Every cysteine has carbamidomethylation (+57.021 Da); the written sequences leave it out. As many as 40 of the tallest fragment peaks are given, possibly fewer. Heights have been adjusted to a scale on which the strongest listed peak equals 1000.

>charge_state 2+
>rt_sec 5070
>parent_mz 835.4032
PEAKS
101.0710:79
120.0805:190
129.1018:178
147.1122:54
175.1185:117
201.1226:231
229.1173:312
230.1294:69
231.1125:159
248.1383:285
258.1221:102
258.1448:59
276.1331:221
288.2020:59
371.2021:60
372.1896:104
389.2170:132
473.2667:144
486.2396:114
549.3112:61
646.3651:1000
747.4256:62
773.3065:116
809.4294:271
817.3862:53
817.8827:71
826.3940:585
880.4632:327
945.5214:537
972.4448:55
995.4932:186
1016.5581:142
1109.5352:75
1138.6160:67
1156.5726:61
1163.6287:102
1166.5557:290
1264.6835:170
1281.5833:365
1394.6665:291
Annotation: y1 at 175.1185, y2 at 288.2020, y4 at 549.3112, y5 at 646.3651, y6 at 809.4294, y7 at 880.4632, y8 at 995.4932, y9 at 1109.5352, y10 at 1166.5557, y11 at 1281.5833, y12 at 1394.6665, b2 at 276.1331, b3 at 389.2170, b2-H2O at 258.1221, b3-NH3 at 372.1896, b7-NH3 at 773.3065, a1 at 101.0710, a2 at 248.1383, parent-H2O 2+ at 826.3940, imm(F) at 120.0805
What it could be:
  QFLDGNDAYPFNIR (confident, 99%)
Mods: none
Calculated mass: 1668.7896 Da
Explained intensity: 64%
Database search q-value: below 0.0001
Source protein: GDSL esterase/lipase (MARPO_0012s0165, A0A2R6XJF0)
Location: 354-367
Taxon: Marchantia polymorpha
Measured neutral mass: 1668.792 Da
Probably co-isolated: VETGVIKPGM[+15.9949]LVTFAPTGLTTEVK (3+), giving y1 at 147.1122, b2 at 229.1173, y7 at 747.4256, y9 at 945.5214, y10 at 1016.5581, y11 at 1163.6287

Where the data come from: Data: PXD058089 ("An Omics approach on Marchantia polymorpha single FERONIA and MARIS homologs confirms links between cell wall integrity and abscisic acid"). Sampled organism(s): Marchantia polymorpha. Sample details: run type: fraction series; material: thallus with rhizoids; pooled conditions: Tak-1, Tak-2, Mpfer-1, Mpmri-1; extract: strong cation exchange fractionation; fraction: SCX fraction 8. Proteolysis: trypsin. Instrument and fragmentation method: Q Exactive Plus, HCD.